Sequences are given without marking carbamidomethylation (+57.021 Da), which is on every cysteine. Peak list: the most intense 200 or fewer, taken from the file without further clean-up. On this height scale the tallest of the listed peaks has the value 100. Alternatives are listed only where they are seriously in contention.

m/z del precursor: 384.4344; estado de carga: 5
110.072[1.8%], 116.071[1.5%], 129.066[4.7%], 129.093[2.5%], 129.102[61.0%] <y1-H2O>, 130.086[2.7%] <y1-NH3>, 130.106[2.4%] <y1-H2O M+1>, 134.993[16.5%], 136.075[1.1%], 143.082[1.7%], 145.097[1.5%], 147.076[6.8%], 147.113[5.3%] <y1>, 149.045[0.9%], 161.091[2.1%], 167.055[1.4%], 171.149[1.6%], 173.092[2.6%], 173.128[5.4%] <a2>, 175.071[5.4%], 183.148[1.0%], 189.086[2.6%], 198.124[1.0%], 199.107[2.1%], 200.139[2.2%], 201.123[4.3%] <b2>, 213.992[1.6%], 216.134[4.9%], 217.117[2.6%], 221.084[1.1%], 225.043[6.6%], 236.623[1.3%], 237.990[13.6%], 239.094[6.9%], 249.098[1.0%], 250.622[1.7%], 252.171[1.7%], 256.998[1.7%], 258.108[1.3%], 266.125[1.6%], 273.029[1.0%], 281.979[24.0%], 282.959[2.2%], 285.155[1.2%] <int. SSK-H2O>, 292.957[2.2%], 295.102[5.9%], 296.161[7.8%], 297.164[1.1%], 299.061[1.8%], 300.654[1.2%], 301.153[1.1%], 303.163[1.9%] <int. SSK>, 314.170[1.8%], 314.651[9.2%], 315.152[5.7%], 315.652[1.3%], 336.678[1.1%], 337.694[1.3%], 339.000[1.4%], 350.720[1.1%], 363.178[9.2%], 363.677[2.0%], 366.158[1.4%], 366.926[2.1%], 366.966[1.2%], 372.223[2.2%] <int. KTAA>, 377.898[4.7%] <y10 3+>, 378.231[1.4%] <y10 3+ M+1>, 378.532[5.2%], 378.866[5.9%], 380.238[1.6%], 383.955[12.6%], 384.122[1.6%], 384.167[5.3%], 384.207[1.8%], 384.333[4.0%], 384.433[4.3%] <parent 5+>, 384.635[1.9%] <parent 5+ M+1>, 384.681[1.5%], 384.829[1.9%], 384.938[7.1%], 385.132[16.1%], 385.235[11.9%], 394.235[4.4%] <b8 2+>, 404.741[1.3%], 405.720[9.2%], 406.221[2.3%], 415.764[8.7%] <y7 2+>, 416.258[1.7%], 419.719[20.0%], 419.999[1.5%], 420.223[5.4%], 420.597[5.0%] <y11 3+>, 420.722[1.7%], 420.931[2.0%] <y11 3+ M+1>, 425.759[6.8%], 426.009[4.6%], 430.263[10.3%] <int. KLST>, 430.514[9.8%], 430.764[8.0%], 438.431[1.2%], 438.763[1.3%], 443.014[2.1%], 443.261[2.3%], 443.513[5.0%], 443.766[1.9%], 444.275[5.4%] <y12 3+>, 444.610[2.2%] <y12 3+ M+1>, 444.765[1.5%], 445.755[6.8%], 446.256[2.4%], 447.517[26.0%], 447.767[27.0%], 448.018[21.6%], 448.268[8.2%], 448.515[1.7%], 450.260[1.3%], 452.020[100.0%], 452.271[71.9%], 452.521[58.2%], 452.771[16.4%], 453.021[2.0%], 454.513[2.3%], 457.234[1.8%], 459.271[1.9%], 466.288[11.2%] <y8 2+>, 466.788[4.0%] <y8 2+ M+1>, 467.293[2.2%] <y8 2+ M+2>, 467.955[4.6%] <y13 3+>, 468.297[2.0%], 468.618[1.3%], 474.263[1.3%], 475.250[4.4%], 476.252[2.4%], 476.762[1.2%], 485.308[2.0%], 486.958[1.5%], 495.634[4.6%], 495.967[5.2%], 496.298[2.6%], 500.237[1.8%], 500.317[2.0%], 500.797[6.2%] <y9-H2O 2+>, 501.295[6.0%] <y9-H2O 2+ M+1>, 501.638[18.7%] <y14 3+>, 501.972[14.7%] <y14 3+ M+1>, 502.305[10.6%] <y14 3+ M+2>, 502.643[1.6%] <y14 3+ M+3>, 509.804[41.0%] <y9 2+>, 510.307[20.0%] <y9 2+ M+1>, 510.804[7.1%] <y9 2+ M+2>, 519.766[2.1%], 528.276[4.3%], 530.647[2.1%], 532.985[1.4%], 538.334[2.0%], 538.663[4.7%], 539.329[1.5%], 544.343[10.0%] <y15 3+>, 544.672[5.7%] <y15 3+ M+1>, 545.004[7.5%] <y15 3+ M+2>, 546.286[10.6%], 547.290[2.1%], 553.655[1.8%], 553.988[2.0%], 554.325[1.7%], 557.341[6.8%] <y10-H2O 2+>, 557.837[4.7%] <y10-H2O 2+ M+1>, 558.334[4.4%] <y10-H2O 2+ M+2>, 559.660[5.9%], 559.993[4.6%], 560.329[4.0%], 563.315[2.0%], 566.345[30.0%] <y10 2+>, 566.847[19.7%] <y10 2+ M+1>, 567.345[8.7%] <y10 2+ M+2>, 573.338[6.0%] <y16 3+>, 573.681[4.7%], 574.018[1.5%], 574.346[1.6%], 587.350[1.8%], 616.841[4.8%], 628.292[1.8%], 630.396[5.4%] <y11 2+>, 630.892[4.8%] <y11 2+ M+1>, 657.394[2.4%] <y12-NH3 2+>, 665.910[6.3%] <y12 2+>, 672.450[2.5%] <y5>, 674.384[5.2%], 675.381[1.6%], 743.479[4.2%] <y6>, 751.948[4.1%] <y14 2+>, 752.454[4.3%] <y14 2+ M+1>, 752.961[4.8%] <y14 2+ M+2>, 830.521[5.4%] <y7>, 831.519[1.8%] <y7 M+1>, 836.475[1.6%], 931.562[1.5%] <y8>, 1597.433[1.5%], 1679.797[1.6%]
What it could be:
- ISSKTAAKLSTSAKRIQK (confidence 99%)
Modified residues: none | Calculated mass: 1917.1371 Da | Precursor mass error: -0.8 ppm | Share of listed intensity explained: 35% | Species: Homo sapiens | Neutral mass: 1917.136 Da | Residues the ladder does not order: I1-S2, K14-Q17

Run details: Biological source: Homo sapiens. For digestion, trypsin was used. The data were collected using HCD fragmentation.